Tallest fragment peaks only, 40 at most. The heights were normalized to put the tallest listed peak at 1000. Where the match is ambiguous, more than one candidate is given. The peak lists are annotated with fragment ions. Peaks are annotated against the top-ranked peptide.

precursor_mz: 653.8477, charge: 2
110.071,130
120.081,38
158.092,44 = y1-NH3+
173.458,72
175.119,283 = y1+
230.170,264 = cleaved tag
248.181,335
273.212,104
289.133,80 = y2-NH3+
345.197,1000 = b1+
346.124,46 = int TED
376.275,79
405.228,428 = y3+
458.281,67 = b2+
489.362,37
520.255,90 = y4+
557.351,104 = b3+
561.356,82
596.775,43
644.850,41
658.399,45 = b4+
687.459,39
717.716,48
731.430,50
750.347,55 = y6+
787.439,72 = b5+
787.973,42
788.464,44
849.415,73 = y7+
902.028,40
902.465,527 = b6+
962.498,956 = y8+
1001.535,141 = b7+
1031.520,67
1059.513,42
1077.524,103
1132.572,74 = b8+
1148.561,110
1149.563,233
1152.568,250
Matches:
- [+229.1629]-N[+0.9840]LVTEDVMR [99%]
Modifications: a TMT 6/10/11-plex tag on the N-terminus and deamidation on N1
Molecular formula: C52[13C]4H96N13[15N]O19S
Calculated mass: 1305.6801 Da
Cleavages seen: 8 of 8
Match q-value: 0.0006
Protein match: Glucose-6-phosphate isomerase (GPI, P06744)
Location: 58-66

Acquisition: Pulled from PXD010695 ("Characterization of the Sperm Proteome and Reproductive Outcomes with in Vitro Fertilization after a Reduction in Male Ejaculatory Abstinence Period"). Sample organism: Homo sapiens. Experimental condition: material: sperm from semen; clinical group: normal. Digestion of the proteins employed trypsin. Fragmentation: HCD; instrument: Orbitrap Fusion.